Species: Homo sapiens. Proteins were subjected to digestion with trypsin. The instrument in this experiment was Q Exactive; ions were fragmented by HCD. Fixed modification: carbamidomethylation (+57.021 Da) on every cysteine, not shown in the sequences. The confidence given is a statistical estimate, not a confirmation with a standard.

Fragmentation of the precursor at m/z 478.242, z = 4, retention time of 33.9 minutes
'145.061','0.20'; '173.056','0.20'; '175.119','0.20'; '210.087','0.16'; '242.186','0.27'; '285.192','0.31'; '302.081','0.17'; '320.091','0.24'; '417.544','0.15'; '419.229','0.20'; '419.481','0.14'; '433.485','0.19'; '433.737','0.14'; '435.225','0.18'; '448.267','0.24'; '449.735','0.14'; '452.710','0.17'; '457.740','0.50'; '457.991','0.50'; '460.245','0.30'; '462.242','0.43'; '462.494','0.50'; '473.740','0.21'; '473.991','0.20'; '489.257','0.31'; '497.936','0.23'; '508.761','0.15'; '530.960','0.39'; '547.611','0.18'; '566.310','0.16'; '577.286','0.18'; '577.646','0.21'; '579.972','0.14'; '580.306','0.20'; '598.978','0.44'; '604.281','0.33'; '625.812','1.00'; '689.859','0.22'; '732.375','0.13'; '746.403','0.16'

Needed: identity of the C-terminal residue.
Arginine [R].

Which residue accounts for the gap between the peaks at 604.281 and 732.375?
The separation is 128.094, consistent with lysine (K) at residue mass 128.095.

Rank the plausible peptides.
N[Deamidated]GM[Oxidation]VLKPHFHKDWQR
P(correct): 0.95
Other possibilities: n/a

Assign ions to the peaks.
625.812 -> y9++, 462.494 -> p-CH4SO++++ isotope, 598.978 -> y14+++, 462.242 -> p-CH4SO++++, 530.960 -> y12+++, 604.281 -> y4, 489.257 -> y3, 460.245 -> y10+++, 242.186 -> internal LK, 320.091 -> b3, 497.936 -> y11+++, 689.859 -> y10++, 473.740 -> p-H2O++++, 173.056 -> b2, 473.991 -> p-NH3++++, 145.061 -> a2, 175.119 -> y1, 580.306 -> y13+++ isotope, 435.225 -> y6++, 577.286 -> y8++, 302.081 -> b3-H2O, 746.403 -> y11++, 508.761 -> y7++, 417.544 -> y9+++, 579.972 -> y13+++, 732.375 -> y5

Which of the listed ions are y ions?
y1, y3, y4, y5, y6, y7, y8, y9, y10, y11, y12, y13 and y14.

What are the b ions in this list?
b2 and b3.

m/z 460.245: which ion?
m/z 460.245 is y10+++: the last 10 residues (KPHFHKDWQR), charge 3+.